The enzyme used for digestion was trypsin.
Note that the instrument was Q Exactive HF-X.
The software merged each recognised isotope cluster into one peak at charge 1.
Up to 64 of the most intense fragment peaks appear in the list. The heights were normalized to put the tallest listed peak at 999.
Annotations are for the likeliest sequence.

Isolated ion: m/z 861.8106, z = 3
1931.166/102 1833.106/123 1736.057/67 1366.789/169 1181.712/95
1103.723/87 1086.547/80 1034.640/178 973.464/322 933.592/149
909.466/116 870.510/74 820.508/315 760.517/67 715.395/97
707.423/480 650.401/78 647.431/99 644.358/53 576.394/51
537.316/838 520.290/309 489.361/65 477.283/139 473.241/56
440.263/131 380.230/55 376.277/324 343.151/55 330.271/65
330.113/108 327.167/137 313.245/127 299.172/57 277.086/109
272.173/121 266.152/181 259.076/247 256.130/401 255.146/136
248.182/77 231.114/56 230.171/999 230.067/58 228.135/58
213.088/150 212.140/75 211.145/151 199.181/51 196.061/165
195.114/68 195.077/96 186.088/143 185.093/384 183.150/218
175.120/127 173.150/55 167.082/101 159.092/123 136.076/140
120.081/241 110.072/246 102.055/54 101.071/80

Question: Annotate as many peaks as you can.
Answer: y1 +R (175.120); y2 +P (272.173); y4 +PA (440.263); y5 +P (537.316); y6 +I (650.401); y7 +G (707.423); y8 +I (820.508); y9 +L (933.592); y10 +T (1034.640); y11 +F (1181.712); y13 +GQ (1366.789); b2 +EM(ox) (277.086); y2-NH3 (255.146); y5-NH3 (520.290); b2-CH4SO (213.088); b2-H2O (259.076); b3-H2O (330.113); b7-H2O (973.464); b8-H2O (1086.547); a1 (102.055); internal-IP-CO (183.150); internal-GQ (186.088); internal-PP (195.114); internal-IP (211.145); internal-PPA (266.152); internal-LGQ (299.172); internal-GDNK(tmt) (644.358); imm. Q (101.071); imm. F (120.081); tag ion (230.171)

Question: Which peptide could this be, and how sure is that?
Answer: EM(ox)AGDNK(tmt)LLGQFTLIGIPPAPR - 0.99